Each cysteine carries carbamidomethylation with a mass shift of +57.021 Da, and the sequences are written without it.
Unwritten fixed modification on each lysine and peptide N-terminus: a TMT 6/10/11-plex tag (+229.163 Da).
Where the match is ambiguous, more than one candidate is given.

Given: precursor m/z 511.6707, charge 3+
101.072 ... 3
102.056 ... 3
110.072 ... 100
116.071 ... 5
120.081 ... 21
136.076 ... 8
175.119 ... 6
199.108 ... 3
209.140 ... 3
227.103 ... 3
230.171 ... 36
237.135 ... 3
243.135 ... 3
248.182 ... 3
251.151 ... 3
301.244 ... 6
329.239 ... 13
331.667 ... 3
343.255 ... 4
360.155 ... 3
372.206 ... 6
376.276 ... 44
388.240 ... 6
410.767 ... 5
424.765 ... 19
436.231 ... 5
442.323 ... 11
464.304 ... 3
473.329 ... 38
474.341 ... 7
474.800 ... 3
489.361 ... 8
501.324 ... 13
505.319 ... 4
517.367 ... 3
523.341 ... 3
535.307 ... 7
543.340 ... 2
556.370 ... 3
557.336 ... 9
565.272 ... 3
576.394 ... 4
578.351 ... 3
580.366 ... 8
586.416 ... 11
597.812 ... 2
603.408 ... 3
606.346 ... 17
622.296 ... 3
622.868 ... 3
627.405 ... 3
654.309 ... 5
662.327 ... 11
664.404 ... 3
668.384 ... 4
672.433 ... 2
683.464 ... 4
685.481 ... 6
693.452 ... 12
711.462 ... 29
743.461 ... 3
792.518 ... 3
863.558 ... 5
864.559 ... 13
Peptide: TGIPLHVLPK
How sure: firm
Other possibilities: none found
Mods: only the fixed ones; Molecular formula: C67[13C]8H127N15[15N]2O16; Backbone bonds with an ion: 7 of 9; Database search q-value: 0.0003; Source protein: Protein LTV1 homolog (Ltv1, Q68FR7); Position in protein: 377-386; Observed mass: 1531.990 Da
Peak annotations:
101.072 ... 3 ?
102.056 ... 3 ?
110.072 ... 100 immonium H
116.071 ... 5 ?
120.081 ... 21 ?
136.076 ... 8 ?
175.119 ... 6 ?
199.108 ... 3 ?
209.140 ... 3 int. HV-CO
227.103 ... 3 ?
230.171 ... 36 whole tag
237.135 ... 3 int. HV
243.135 ... 3 ?
248.182 ... 3 ?
251.151 ... 3 int. LH
301.244 ... 6 ?
329.239 ... 13 ?
331.667 ... 3 ?
343.255 ... 4 ?
360.155 ... 3 ?
372.206 ... 6 ?
376.276 ... 44 y1
388.240 ... 6 b2
410.767 ... 5 ?
424.765 ... 19 b6(2+)
436.231 ... 5 ?
442.323 ... 11 ?
464.304 ... 3 ?
473.329 ... 38 y2
474.341 ... 7 ?
474.800 ... 3 ?
489.361 ... 8 ?
501.324 ... 13 b3
505.319 ... 4 ?
517.367 ... 3 ?
523.341 ... 3 ?
535.307 ... 7 ?
543.340 ... 2 ?
556.370 ... 3 ?
557.336 ... 9 ?
565.272 ... 3 ?
576.394 ... 4 ?
578.351 ... 3 ?
580.366 ... 8 b4-H2O
586.416 ... 11 y3
597.812 ... 2 ?
603.408 ... 3 ?
606.346 ... 17 ?
622.296 ... 3 ?
622.868 ... 3 ?
627.405 ... 3 ?
654.309 ... 5 ?
662.327 ... 11 ?
664.404 ... 3 ?
668.384 ... 4 ?
672.433 ... 2 ?
683.464 ... 4 a5
685.481 ... 6 y4
693.452 ... 12 b5-H2O
711.462 ... 29 b5
743.461 ... 3 ?
792.518 ... 3 ?
863.558 ... 5 ?
864.559 ... 13 ?

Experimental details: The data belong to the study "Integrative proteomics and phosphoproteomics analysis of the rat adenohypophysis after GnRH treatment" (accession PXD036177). Sample origin: Rattus norvegicus. Experimental condition: material: adenohypophysis; multiplexed conditions: negative control and GnRH (gonadorelin) treated. Proteins were cut into peptides with trypsin. MS2 spectra: HCD, acquired on Q Exactive HF.